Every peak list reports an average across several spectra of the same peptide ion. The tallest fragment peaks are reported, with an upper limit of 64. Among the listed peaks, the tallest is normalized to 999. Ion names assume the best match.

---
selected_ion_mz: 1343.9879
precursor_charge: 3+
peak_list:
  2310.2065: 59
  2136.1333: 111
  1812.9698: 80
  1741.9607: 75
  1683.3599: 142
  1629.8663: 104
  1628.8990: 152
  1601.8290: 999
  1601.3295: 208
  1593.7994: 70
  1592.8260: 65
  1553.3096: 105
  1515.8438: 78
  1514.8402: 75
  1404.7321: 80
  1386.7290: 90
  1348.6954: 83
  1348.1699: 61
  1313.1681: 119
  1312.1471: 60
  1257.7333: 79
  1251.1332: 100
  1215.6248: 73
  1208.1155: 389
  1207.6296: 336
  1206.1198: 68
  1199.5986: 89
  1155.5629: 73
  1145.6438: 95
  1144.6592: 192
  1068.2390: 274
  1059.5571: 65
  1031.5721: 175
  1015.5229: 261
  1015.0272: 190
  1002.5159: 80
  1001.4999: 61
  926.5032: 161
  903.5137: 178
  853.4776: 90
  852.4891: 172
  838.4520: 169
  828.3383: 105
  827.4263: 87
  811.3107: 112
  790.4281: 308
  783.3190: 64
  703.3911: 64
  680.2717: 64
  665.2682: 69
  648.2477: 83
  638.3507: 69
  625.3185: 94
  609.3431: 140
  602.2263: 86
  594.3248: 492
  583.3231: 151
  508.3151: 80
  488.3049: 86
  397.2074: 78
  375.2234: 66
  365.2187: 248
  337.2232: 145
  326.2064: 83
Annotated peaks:
y3	375.22
y4	488.30
y6	703.39
y7	790.43
y8	903.51
y9	1031.57
y10	1144.66
y11	1257.73
y13	1514.84
y14	1628.90
y15	1741.96
y16	1812.97
y22++	1207.63
y23++	1251.13
y29++	1592.83
PGMSND internal	602.23
y10 iso1	1145.64
y22++ iso1	1208.12
y13 iso1	1515.84
Best hit: AQLNN(deam)M(ox)R(cit)DEPRSVSPGMSNDALNQEILQISSQLLDK
Match confidence: 0.15
Could also be: AQLN(deam)NM(ox)R(cit)DEPRSVSPGMSNDALNQEILQISSQLLDK (prob. 0.15); AQLN(deam)N(deam)M(ox)RDEPRSVSPGMSNDALNQEILQISSQLLDK (prob. 0.15); AQLN(deam)NM(ox)RDEPRSVSPGMSN(deam)DALNQEILQISSQLLDK (prob. 0.10)
Positional isomers that this scan does not fully resolve.

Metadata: The sample originates from Escherichia coli. These are HCD spectra.